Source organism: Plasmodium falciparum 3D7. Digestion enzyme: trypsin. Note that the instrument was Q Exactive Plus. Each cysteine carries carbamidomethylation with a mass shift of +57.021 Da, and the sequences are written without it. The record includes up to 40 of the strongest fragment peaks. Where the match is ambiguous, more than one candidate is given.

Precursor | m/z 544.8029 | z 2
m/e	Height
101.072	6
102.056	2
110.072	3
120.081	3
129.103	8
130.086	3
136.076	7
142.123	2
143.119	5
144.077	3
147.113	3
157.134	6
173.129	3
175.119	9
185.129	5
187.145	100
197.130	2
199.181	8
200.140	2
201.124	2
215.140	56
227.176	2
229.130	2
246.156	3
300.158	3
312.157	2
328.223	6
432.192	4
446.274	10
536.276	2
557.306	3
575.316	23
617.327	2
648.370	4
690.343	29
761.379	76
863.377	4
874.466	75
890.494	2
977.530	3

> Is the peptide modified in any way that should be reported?
Modifications to report: none.

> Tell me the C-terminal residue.
Arginine (R)

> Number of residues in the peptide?
The peptide has 10 residues.

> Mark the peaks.
175.119	y1
246.156	y2
446.274	y4
575.316	y5
690.343	y6
761.379	y7
874.466	y8
215.140	b2
328.223	b3
229.130	y2-17
557.306	y5-18
197.130	b2-18
187.145	a2
157.134	internal IA-28
173.129	internal SI-28
185.129	internal IA
199.181	internal LI-28
201.124	internal SI
227.176	internal LI
300.158	internal IAD
102.056	E immonium

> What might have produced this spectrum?
1. TLIADESIAR (99%)

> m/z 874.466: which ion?
The peak at m/z 874.466 is the ion y8, which here means the last 8 residues (IADESIAR), charge 1+.

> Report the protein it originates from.
Heat shock protein 110 (PF3D7_0708800, Q8IC01), residues 395 to 404.